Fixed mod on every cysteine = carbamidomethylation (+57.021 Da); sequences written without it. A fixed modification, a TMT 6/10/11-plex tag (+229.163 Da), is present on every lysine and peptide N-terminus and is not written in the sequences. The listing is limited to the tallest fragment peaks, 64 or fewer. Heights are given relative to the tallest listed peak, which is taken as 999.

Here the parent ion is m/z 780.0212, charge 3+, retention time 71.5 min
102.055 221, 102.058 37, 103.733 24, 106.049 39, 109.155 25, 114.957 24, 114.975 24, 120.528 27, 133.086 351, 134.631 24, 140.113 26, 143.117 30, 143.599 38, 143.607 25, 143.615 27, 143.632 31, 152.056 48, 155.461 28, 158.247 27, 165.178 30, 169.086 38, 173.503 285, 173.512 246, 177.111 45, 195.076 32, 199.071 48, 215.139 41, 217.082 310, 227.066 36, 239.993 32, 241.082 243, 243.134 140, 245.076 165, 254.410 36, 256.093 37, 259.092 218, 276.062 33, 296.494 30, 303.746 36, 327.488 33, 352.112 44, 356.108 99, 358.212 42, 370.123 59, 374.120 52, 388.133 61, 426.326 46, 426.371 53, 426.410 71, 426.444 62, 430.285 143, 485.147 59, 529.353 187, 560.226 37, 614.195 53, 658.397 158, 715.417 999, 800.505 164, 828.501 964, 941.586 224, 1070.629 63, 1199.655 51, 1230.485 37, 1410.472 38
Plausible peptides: {"SIVEGIIEEEEEDEEGSES": "99%"}
Explained intensity: 66%
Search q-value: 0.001
Protein match: Protein phosphatase methylesterase 1 (PPME1, Q9Y570)
Location: 249-267
Protein's organism: Homo sapiens
Neutral mass: 2337.042 Da
Peak labels:
102.055 221 Imm-E, 102.058 37 unassigned, 103.733 24 unassigned, 106.049 39 y1, 109.155 25 unassigned, 114.957 24 unassigned, 114.975 24 unassigned, 120.528 27 unassigned, 133.086 351 unassigned, 134.631 24 unassigned, 140.113 26 unassigned, 143.117 30 unassigned, 143.599 38 unassigned, 143.607 25 unassigned, 143.615 27 unassigned, 143.632 31 unassigned, 152.056 48 unassigned, 155.461 28 unassigned, 158.247 27 unassigned, 165.178 30 unassigned, 169.086 38 unassigned, 173.503 285 unassigned, 173.512 246 unassigned, 177.111 45 unassigned, 195.076 32 unassigned, 199.071 48 unassigned, 215.139 41 int. IE-CO, 217.082 310 y2-H2O, 227.066 36 int. ED-H2O, 239.993 32 unassigned, 241.082 243 int. EE-H2O, 243.134 140 int. IE, 245.076 165 int. ED, 254.410 36 unassigned, 256.093 37 unassigned, 259.092 218 int. EE, 276.062 33 unassigned, 296.494 30 unassigned, 303.746 36 unassigned, 327.488 33 unassigned, 352.112 44 unassigned, 356.108 99 int. EED-H2O, 358.212 42 unassigned, 370.123 59 int. EEE-H2O, 374.120 52 int. EED, 388.133 61 int. EEE, 426.326 46 unassigned, 426.371 53 unassigned, 426.410 71 unassigned, 426.444 62 unassigned, 430.285 143 b2, 485.147 59 unassigned, 529.353 187 b3, 560.226 37 unassigned, 614.195 53 unassigned, 658.397 158 b4, 715.417 999 b5, 800.505 164 a6, 828.501 964 b6, 941.586 224 b7, 1070.629 63 b8, 1199.655 51 unassigned, 1230.485 37 unassigned, 1410.472 38 unassigned

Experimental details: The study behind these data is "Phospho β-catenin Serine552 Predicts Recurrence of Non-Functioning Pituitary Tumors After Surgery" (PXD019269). Organism of origin: Homo sapiens. SDS lysis of frozen tumour tissue, pooling per subgroup, trypsin digestion, TMT 4-plex labelling, basic pH RP fractionation into 12 fractions, TiO2 phosphopeptide enrichment; nanoLC-MS/MS on Orbitrap Fusion/Velos, HCD, data-dependent. Experimental condition: material: pituitary tumour tissue; clinical group: non-functioning pituitary tumour; extract: TiO2 phosphopeptide enrichment; tmt channels: non-invasive/non-recurrent (126), invasive (127, 129), recurrent (130); fraction: bRPLC fraction 7. Proteins were cut into peptides with trypsin. Fragmentation method: HCD.